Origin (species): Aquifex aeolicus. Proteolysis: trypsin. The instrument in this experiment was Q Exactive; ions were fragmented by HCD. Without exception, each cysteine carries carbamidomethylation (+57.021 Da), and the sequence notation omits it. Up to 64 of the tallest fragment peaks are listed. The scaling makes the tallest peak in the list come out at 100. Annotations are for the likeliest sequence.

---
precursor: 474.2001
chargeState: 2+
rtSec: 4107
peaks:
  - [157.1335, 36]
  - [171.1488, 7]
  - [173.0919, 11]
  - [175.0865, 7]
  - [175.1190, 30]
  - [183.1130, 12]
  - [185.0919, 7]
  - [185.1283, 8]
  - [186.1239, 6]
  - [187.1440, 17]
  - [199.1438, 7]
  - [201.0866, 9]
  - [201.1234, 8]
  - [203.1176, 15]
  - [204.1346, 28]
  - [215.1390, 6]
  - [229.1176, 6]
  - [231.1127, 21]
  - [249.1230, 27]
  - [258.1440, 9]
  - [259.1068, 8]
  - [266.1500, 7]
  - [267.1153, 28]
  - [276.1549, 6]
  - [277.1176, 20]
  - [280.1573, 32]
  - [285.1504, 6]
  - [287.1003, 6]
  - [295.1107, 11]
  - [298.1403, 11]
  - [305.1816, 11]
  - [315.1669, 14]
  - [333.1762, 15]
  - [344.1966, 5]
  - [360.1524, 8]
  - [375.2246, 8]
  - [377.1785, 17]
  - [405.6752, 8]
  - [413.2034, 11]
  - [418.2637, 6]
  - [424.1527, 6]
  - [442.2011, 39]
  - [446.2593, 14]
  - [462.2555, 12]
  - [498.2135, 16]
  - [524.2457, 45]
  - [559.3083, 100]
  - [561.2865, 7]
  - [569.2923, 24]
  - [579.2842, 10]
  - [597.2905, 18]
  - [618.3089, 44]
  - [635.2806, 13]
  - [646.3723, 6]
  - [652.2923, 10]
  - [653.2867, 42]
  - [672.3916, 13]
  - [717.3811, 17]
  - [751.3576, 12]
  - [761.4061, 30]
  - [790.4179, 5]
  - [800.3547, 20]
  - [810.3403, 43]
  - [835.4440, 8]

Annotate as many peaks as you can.
y1 = 175.12; b2-CH4SO = 231.11; a2 = 267.12; b2 = 295.11; y3-NH3 = 360.15; y3 = 377.18; b3 = 424.15; parent-CH4SO^2 = 442.20; y4 = 524.25; y5-H2O = 635.28; y5 = 653.29; y6 = 800.35

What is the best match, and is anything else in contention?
{"M[Oxidation]FEFSDR": 0.99}
Likely co-fragmented peptide: EFIPSVEK (2+), giving y2 = 276.15; b2 = 277.12; y3 = 375.22; y4 = 462.26; y5 = 559.31; y6 = 672.39